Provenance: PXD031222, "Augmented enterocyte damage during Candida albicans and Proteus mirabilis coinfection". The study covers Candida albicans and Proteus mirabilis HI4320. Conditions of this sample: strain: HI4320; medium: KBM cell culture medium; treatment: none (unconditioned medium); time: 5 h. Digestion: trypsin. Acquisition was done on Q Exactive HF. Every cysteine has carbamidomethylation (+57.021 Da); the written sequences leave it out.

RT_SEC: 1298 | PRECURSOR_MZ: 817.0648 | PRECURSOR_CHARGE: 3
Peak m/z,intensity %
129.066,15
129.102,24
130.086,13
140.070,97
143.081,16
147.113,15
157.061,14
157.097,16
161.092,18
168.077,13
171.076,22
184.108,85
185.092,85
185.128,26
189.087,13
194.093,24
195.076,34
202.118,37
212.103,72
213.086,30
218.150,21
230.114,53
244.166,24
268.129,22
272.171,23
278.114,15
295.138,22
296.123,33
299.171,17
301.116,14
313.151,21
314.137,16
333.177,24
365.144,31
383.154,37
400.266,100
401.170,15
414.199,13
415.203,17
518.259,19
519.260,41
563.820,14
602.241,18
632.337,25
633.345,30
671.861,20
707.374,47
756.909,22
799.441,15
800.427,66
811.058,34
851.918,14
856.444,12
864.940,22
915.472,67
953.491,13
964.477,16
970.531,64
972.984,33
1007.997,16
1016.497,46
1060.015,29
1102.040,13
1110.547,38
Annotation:
y1-H2O+	129.10
y1-NH3+	130.09
y1+	147.11
internal-TS-CO	161.09
internal-TS-H2O	171.08
internal-TS	189.09
a2+	202.12
b2-H2O+	212.10
b2-NH3+	213.09
b2+	230.11
y2+	244.17
b3-H2O+	313.15
b3-NH3+	314.14
y3+	400.27
b4-NH3+	401.17
y10++	563.82
b6-H2O+	602.24
y12++	671.86
y13++	707.37
y14++	756.91
y15++	800.43
parent-H2O+++	811.06
y8-NH3+	856.44
y16++	864.94
y17++	915.47
y18-NH3++	964.48
y9+	970.53
y18++	972.98
y19-NH3++	1008.00
y19++	1016.50
y20++	1060.02
y21++	1110.55
Proposed sequence: QTTSSDTESVASERPVTASDRPK
Match confidence: firm, 99%
Mods: none
Formula: C98H165N31O42
Explained intensity: 54%
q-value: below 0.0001
Observed mass: 2448.173 Da
Residues the ladder does not order: Q1-T2, S12-E13, P15-D20